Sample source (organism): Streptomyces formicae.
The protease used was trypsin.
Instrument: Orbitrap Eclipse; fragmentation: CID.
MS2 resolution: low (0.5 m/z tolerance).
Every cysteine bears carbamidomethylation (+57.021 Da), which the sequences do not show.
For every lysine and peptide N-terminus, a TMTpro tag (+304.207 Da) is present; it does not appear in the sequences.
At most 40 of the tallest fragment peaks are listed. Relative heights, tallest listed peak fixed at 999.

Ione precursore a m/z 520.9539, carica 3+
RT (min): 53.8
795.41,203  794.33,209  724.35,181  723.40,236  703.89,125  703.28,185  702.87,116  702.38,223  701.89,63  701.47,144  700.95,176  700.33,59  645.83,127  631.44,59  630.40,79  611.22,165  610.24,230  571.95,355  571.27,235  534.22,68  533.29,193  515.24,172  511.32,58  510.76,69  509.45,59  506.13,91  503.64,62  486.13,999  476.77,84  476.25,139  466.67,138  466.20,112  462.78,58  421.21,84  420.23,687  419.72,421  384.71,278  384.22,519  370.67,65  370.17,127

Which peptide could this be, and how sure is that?
DLPHAISGQYR (99%)

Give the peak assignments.
b_4++ = 384.22; b_5++ = 419.72; b_1 = 420.23; b_1 M+1 = 421.21; y_3 = 466.20; b_6++ = 476.25; b_7-H2O++ = 510.76; b_2 = 533.29; b_2 M+1 = 534.22; y_10++ = 571.27; y_5 = 610.24; b_3 = 630.40; y_6 = 723.40; y_7 = 794.33

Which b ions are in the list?
b1, b2, b3, b4, b5 and b6.

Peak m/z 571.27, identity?
The identity of the m/z 571.27 peak is y_10++: the last 10 residues (LPHAISGQYR), charge 2+.

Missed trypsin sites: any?
No.

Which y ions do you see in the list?
y3, y5, y6, y7 and y10.